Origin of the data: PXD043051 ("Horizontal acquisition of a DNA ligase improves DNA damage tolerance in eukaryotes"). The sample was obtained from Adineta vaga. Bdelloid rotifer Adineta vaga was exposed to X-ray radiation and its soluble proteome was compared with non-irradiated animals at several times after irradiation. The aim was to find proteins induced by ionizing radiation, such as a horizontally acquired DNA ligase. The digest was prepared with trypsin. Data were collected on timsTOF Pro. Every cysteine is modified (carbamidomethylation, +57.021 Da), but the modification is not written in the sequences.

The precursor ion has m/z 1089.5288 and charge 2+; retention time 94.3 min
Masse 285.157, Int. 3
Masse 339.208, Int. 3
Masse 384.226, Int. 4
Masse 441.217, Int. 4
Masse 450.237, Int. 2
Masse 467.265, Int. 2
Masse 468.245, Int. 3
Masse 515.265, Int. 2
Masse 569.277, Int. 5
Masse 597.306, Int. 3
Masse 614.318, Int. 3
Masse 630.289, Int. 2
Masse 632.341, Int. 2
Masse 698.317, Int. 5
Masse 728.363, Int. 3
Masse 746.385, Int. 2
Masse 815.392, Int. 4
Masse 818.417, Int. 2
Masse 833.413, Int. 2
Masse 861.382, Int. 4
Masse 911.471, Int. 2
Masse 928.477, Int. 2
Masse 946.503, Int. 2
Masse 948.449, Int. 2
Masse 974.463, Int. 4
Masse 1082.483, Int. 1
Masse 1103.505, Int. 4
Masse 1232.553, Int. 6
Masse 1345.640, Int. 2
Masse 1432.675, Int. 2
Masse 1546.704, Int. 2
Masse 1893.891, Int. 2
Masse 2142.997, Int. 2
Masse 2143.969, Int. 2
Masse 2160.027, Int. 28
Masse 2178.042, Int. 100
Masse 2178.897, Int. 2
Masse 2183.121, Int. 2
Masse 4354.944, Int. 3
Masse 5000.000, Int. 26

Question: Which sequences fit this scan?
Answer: QGVVTFNSIEELYEQYMK
Est. probability: 99%

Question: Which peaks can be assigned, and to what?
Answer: 285.157 [b(3)] | 384.226 [b(4)] | 441.217 [y(3)] | 467.265 [b(5)-H2O] | 468.245 [b(5)-NH3] | 569.277 [y(4)] | 632.341 [b(6)] | 698.317 [y(5)] | 728.363 [b(7)-H2O] | 746.385 [b(7)] | 815.392 [b(8)-H2O] | 833.413 [b(8)] | 861.382 [y(6)] | 928.477 [b(9)-H2O] | 946.503 [b(9)] | 974.463 [y(7)] | 1103.505 [y(8)] | 1232.553 [y(9)] | 1345.640 [y(10)] | 1432.675 [y(11)] | 1546.704 [y(12)] | 1893.891 [y(15)] | 2178.042 [p]

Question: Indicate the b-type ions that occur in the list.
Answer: b3, b4, b6, b7, b8 and b9.

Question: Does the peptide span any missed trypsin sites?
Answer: None.